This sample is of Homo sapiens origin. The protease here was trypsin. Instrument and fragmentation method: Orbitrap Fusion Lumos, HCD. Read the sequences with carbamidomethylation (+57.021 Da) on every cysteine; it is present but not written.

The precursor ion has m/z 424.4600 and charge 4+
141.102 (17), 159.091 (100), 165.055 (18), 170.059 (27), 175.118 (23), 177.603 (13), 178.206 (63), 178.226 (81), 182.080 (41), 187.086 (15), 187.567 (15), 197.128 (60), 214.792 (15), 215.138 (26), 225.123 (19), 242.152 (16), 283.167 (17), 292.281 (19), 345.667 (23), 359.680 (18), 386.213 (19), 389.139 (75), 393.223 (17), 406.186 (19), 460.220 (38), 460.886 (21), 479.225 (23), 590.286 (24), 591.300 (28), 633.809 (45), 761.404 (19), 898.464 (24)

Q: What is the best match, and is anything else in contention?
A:
* ELWSSGHHLK(+114.04)ACR - 99%

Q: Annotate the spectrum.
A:
y1 +R 175.118
y3 +AC 406.186
y5 +LK(+114.04) 761.404
y6 +H 898.464
y9^2 +SGH 590.286
y10^2 +S 633.809
b2-18 225.123
a2 215.138
imm W 159.091

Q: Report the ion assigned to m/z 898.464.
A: m/z: 898.464 | Ion: y6 | Description: the last 6 residues (HLKACR), charge 1+